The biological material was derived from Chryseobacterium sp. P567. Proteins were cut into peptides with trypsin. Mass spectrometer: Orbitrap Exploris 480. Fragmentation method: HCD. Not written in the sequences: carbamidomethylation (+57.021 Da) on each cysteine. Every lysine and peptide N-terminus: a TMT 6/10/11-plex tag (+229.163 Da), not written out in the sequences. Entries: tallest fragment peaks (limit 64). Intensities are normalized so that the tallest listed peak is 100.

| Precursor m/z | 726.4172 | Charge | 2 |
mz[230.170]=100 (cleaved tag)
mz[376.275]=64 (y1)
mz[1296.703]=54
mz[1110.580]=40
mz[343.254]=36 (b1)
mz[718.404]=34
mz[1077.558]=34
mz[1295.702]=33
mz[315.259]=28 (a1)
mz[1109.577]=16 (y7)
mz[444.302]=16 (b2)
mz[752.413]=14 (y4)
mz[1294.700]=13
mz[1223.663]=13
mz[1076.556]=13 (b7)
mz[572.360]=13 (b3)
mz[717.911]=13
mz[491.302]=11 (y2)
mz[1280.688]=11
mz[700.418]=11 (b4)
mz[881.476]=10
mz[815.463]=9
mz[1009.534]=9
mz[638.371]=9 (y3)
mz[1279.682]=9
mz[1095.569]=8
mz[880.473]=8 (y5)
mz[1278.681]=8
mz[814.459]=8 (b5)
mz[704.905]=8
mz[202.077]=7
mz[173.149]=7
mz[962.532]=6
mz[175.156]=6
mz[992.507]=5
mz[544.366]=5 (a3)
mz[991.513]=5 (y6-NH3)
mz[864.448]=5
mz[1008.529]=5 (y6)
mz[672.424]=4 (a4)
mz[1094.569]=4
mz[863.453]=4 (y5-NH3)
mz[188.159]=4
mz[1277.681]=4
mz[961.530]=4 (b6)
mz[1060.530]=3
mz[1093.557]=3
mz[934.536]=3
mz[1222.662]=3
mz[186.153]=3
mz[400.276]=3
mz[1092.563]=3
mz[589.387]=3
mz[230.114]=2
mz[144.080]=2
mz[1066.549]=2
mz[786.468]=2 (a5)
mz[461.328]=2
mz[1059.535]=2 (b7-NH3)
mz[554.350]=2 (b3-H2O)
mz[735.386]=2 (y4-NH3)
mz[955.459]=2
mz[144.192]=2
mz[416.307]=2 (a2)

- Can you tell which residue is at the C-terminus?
  Lysine, K.

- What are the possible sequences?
  1) ITQQNFDK - firm

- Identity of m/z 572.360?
  m/z 572.360 is labelled b3, which refers to the first 3 residues (ITQ), charge 1+.

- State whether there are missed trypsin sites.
  The peptide contains none.